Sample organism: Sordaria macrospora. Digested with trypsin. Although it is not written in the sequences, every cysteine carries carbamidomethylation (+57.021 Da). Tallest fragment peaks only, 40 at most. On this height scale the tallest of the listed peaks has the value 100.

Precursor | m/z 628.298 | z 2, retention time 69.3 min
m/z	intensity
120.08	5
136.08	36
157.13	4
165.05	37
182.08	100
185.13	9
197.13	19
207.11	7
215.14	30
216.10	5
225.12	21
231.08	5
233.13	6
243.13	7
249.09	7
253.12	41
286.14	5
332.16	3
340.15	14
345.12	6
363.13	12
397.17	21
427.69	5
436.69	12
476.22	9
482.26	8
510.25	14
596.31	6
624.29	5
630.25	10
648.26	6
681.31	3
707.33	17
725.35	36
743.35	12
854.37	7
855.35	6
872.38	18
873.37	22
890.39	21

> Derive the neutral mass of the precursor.
Subtract 1.00728 from the m/z and multiply the result by 2: 1254.581 Da.

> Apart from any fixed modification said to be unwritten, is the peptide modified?
Yes, report oxidation on M8.

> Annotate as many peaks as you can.
imm. Y at 136.08 | int IA-CO at 157.13 | y1 at 182.08 | int IA at 185.13 | a2 at 215.14 | int NT at 216.10 | b2-H2O at 225.12 | int TM[+15.9949]-H2O at 231.08 | b2 at 243.13 | int TM[+15.9949] at 249.09 | y2 at 253.12 | int LDG at 286.14 | int M[+15.9949]IA at 332.16 | b3-H2O at 340.15 | int NTM[+15.9949]-H2O at 345.12 | int NTM[+15.9949] at 363.13 | b4-H2O at 397.17 | int LNTM[+15.9949] at 476.22 | b5-H2O at 510.25 | b6-H2O at 624.29 | b7-H2O at 725.35 | b7 at 743.35 | b8-H2O at 872.38 | b8-NH3 at 873.37 | b8 at 890.39

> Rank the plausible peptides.
ELDGLNTM[+15.9949]IAY, probability 99%